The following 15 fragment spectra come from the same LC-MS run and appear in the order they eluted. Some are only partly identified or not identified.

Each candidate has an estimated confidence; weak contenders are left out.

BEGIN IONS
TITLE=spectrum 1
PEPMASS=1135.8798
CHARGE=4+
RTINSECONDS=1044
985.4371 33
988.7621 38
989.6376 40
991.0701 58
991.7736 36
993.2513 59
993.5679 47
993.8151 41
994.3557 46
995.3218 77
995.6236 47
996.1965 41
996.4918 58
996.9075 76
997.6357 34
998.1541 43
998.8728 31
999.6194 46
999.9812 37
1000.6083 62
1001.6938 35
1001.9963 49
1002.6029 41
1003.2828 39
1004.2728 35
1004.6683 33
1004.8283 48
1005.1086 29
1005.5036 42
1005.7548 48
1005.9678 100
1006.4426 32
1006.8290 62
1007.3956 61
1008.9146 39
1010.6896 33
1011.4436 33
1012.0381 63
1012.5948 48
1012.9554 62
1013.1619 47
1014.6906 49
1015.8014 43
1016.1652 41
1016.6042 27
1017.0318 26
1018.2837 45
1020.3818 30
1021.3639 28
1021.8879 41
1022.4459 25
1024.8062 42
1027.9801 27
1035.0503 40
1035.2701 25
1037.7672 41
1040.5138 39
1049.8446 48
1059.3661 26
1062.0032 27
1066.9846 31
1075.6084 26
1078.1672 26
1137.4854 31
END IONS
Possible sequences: no confident match

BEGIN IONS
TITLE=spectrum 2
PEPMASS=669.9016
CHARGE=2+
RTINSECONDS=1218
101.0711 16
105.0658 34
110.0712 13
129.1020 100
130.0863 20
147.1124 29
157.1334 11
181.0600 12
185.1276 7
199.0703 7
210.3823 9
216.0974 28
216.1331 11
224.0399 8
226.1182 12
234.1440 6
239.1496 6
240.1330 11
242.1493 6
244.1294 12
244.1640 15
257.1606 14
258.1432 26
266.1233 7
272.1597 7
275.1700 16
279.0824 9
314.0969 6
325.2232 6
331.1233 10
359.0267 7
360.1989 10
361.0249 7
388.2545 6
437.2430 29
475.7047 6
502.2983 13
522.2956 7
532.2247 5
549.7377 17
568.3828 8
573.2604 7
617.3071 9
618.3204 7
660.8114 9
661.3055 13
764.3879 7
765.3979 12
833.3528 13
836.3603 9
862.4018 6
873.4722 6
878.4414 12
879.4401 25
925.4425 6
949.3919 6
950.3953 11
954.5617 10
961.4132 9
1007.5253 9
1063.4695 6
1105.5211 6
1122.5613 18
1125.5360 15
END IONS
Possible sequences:
1. ALSIEEKPVKPK - 85%
Precursor mass error: -2.4 ppm
Labelled peaks: y1 (147.1124) | y2 (244.1640) | y5 (568.3828) | y8 (954.5617) | b2 (185.1276) | b3 (272.1597) | y1-H2O (129.1020) | y1-NH3 (130.0863) | a2 (157.1334)
Looks chimeric with: SQDKNFDNLQK [z=2] - b2 (216.0974) | y2 (275.1700) | b3 (331.1233) | y3 (388.2545) | y4 (502.2983) | b5 (573.2604) | y6 (764.3879) | b8 (949.3919)

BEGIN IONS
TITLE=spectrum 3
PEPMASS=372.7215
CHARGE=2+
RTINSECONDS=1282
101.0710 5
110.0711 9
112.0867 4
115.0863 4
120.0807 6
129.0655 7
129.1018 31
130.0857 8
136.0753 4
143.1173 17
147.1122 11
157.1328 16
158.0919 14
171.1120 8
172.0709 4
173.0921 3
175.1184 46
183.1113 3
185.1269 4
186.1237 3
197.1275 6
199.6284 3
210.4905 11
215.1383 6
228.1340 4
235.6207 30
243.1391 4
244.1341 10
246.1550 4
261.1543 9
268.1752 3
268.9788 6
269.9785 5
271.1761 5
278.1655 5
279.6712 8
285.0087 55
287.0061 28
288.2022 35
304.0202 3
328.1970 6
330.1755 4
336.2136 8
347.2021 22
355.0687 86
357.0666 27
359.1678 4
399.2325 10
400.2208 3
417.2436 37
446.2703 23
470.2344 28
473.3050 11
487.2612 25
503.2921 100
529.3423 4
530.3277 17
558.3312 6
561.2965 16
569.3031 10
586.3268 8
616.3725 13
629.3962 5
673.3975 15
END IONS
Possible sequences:
1. AGLGVTAR - 90%
2. AGAKEIR - 10%
More than one sequence is compatible with the scan.
Precursor mass error: -0.7 ppm
Labelled peaks, taking the likeliest candidate: y1 (175.1184) | y2 (246.1550) | y3 (347.2021) | y4 (446.2703) | y5 (503.2921) | y6 (616.3725) | y7 (673.3975) | b2 (129.0655) | y1-NH3 (158.0919) | y3-NH3 (330.1755) | y7-H2O^2+ (328.1970) | a2 (101.0710) | int. GLG (228.1340) | Imm-R-NH3 (112.0867)
Looks chimeric with: KRSDVLEIR [z=3] - y2 (288.2022) | y3 (417.2436) | b4 (487.2612) | y4 (530.3277) | b5 (586.3268) | y5 (629.3962)

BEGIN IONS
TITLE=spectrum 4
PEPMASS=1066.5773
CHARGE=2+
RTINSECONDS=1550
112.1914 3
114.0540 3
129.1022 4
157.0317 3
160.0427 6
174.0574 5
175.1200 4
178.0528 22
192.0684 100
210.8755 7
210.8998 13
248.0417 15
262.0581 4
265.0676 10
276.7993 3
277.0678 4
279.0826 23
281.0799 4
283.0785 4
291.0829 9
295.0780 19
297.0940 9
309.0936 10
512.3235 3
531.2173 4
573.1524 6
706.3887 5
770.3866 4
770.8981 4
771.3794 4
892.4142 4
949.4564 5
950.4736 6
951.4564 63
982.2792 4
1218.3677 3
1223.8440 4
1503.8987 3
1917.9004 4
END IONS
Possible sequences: none found

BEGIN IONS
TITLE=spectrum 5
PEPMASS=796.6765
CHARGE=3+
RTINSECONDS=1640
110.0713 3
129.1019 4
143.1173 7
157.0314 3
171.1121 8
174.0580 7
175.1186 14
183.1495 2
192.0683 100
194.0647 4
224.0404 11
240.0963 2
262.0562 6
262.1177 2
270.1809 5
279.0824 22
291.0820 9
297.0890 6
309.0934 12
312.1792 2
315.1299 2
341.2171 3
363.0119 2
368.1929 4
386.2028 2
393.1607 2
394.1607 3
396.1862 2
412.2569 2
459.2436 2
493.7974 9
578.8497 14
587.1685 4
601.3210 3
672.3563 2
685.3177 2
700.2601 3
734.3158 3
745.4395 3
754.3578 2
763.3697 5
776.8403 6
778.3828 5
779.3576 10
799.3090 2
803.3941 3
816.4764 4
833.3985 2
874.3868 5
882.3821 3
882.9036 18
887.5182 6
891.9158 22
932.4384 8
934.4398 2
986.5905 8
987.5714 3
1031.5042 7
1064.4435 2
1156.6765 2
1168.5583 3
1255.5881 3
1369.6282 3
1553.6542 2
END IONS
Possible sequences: no peptide assigned

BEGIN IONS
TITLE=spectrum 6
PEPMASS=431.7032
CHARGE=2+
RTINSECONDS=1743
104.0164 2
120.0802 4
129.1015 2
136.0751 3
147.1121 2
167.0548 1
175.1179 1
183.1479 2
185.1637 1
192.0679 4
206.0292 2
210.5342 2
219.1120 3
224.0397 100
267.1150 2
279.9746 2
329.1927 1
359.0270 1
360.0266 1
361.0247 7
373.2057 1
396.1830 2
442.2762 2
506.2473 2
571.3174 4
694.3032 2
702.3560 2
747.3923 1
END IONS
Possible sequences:
1. APGMPMMK - 85%
Precursor mass error: +0.9 ppm
Labelled peaks: y1 (147.1121) | y4 (506.2473) | y6 (694.3032) | y7^2+ (396.1830) | y1-H2O (129.1015)

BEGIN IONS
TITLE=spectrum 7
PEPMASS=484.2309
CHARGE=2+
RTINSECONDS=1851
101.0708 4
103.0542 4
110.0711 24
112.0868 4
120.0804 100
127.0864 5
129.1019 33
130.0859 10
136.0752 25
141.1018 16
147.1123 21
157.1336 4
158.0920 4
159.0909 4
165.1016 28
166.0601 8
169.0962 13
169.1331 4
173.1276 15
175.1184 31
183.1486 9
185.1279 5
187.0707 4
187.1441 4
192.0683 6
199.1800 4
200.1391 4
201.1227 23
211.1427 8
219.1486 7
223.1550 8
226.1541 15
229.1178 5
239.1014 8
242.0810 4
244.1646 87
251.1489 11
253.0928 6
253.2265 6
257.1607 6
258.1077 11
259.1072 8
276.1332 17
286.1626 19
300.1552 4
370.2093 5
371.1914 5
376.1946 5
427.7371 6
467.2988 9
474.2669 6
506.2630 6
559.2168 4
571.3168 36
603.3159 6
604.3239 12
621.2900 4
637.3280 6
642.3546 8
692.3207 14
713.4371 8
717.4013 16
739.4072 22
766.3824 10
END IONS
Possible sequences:
1. FQADFDPK - 85%
Precursor mass error: +2.6 ppm
Labelled peaks: y1 (147.1123) | y2 (244.1646) | y4 (506.2630) | y5 (621.2900) | y6 (692.3207) | b2 (276.1332) | y1-H2O (129.1019) | y1-NH3 (130.0859) | y2-H2O (226.1541) | b2-NH3 (259.1072) | Imm-Q (101.0708) | Imm-F (120.0804)

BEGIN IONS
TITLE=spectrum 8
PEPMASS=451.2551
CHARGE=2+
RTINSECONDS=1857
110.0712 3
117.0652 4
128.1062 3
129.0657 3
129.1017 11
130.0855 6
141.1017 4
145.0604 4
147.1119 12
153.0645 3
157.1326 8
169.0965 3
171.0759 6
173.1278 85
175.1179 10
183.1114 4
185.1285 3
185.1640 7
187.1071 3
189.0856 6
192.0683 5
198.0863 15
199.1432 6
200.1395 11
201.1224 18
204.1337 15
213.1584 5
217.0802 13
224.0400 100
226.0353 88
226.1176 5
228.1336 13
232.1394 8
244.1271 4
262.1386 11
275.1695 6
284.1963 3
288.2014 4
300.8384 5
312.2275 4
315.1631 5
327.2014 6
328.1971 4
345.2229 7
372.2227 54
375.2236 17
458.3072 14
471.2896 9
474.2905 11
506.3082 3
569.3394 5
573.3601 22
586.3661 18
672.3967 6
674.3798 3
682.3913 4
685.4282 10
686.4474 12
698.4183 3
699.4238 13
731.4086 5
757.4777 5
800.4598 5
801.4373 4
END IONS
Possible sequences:
1. TDVQLLGR - 90%
Precursor mass error: -8.0 ppm
Labelled peaks: y1 (175.1179) | y2 (232.1394) | y3 (345.2229) | y4 (458.3072) | y5 (586.3661) | y6 (685.4282) | y7 (800.4598) | b2 (217.0802) | y3-NH3 (328.1971) | y5-NH3 (569.3394) | a2 (189.0856)

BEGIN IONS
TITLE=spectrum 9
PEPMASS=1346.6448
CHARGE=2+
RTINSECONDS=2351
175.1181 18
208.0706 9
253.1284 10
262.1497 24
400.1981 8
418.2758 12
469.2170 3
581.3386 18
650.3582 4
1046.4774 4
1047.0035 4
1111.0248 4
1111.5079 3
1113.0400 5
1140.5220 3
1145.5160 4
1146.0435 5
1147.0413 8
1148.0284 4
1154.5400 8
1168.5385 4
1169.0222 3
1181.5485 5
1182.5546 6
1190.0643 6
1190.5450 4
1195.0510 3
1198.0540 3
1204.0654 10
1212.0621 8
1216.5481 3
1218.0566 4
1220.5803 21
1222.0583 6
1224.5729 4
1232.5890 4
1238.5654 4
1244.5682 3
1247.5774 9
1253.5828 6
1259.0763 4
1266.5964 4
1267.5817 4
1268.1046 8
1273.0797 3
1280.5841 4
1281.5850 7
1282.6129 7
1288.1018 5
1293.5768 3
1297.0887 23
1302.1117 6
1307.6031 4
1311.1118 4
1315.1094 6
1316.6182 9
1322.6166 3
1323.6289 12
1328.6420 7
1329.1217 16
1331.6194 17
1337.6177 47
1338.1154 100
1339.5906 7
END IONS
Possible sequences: no peptide assigned

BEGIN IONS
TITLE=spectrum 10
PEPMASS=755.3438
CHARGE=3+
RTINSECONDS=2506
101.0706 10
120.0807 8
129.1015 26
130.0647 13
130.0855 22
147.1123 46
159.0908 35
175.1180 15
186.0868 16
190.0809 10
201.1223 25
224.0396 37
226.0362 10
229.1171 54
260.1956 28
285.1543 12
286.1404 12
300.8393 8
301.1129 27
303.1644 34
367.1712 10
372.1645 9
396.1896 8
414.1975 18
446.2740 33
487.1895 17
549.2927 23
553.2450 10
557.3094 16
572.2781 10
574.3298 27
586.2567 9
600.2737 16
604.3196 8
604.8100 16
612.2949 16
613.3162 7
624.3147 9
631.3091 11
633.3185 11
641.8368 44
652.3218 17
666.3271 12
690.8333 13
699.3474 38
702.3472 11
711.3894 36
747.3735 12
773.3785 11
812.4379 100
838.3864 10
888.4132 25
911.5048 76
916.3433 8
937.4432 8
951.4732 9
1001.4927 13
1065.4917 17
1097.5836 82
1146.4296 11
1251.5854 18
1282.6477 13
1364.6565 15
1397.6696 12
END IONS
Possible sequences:
1. TEFDHDNGFTVLDAAQVNDR - 90%
Precursor mass error: -2.0 ppm
Labelled peaks: y1 (175.1180) | y5 (631.3091) | y6 (702.3472) | y7 (773.3785) | y8 (888.4132) | y9 (1001.4927) | b8 (916.3433) | y12-NH3^2+ (666.3271) | b10-H2O (1146.4296) | Imm-Q (101.0706) | Imm-F (120.0807)
Looks chimeric with: IDGQWVTHQWLK [z=2] - y1 (147.1123) | b2 (229.1171) | y2 (260.1956) | b4 (414.1975) | y3 (446.2740) | y4 (574.3298) | b5 (600.2737) | y5 (711.3894) | y6 (812.4379) | y7 (911.5048) | b8 (937.4432) | y8 (1097.5836) | b10 (1251.5854) | b11 (1364.6565)

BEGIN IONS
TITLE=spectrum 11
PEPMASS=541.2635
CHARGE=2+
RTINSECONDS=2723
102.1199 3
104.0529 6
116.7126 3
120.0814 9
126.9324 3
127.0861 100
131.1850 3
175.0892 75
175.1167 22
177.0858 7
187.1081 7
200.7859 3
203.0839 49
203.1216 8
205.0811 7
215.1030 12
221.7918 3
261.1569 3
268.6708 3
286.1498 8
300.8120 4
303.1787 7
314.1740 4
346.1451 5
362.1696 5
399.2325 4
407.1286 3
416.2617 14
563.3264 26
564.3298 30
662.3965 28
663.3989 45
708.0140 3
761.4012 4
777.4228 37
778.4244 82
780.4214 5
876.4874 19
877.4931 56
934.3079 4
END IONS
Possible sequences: none found

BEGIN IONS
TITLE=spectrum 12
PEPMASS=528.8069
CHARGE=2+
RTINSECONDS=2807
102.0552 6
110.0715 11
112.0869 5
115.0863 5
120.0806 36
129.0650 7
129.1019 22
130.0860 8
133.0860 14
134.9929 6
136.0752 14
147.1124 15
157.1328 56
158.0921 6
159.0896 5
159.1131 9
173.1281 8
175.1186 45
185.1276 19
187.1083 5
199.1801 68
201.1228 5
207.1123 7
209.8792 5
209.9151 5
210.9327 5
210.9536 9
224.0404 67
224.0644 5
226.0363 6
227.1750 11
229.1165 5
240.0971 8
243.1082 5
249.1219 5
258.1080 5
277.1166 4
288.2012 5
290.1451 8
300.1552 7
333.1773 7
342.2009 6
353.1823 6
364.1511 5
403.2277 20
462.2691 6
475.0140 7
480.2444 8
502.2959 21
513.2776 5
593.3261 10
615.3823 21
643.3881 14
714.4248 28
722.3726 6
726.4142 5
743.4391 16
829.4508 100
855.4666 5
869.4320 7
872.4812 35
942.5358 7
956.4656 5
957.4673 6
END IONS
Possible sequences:
1. AIEQLVLDR - 99%
Precursor mass error: +1.6 ppm
Labelled peaks: y1 (175.1186) | y2 (290.1451) | y3 (403.2277) | y4 (502.2959) | y5 (615.3823) | y6 (743.4391) | y7 (872.4812) | b2 (185.1276) | y1-NH3 (158.0921) | y6-NH3 (726.4142) | a2 (157.1328) | Imm-E (102.0552) | Imm-R-NH3 (112.0869)
Looks chimeric with: LIDAINQLR [z=2] - b2 (227.1750) | y2 (288.2012) | b3 (342.2009) | y5 (643.3881) | y6 (714.4248) | y7 (829.4508) | y8 (942.5358)

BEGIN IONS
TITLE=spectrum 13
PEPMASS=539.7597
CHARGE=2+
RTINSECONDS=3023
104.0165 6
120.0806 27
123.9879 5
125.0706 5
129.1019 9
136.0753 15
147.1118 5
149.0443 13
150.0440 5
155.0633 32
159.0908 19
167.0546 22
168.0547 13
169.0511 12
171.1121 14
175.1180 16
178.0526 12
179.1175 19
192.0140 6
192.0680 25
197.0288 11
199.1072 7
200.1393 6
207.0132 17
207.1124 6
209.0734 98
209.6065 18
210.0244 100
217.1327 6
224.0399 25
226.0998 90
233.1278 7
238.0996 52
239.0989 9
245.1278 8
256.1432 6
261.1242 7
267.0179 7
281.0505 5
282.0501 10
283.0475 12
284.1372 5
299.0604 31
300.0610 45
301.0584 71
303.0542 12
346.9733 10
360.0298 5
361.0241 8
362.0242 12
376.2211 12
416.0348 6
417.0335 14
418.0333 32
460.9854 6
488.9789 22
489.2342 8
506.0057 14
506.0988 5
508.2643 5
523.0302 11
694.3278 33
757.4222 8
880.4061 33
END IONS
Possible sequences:
1. TPWGEFWR - 80%
Labelled peaks: y1 (175.1180) | y3 (508.2643) | y5 (694.3278) | y6 (880.4061) | y7^2+ (489.2342) | b2 (199.1072) | a2 (171.1121) | Imm-F (120.0806) | Imm-W (159.0908)

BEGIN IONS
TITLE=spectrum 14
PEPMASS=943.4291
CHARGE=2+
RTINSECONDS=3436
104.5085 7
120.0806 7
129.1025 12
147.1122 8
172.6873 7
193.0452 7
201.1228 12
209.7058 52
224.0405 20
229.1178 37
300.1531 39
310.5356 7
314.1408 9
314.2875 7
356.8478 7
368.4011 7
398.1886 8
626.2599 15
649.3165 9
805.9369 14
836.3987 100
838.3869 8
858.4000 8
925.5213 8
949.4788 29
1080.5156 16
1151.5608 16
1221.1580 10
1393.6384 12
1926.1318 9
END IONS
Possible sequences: none found

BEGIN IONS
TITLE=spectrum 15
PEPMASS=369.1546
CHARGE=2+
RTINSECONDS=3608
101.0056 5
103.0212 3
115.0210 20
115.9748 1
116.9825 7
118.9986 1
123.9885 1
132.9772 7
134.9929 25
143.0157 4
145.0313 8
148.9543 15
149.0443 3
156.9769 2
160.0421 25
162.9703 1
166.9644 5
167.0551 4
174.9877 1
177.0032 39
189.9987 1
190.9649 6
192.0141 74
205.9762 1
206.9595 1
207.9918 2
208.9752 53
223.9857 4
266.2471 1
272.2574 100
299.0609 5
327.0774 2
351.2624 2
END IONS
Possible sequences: unknown

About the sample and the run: The proteins underwent trypsin digestion. Instrument: Q Exactive HF.